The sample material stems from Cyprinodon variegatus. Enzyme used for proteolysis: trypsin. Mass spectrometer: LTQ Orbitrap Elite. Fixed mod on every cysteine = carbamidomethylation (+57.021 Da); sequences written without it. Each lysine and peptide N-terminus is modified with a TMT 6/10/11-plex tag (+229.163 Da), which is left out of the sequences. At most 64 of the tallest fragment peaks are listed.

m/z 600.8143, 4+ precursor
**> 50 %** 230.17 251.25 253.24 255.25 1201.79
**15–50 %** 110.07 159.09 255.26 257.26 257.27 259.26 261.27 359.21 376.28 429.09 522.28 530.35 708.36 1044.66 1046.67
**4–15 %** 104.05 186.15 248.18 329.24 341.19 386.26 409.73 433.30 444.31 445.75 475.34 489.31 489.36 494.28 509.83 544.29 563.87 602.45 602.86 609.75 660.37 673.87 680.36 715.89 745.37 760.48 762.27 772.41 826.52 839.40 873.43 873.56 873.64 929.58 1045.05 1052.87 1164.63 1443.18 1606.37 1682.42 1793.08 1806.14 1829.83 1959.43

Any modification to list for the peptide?
No, none to report.

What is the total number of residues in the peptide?
A total of 14 residues.

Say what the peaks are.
{"y1": 376.28, "y2": 433.30, "y3": 530.35, "y4++": 444.31, "y5++": 509.83, "y7++": 602.86, "y8++": 660.37, "b1": 359.21, "b2": 522.28, "b3": 708.36, "b4": 839.40, "y9-NH3++": 715.89, "y10-H2O++": 772.41, "a2": 494.28, "a3": 680.36, "Imm-M": 104.05, "Imm-W": 159.09, "cleaved tag": 230.17}

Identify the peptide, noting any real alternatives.
EYWMNQDGEMKPGK
Estimated probability: 99%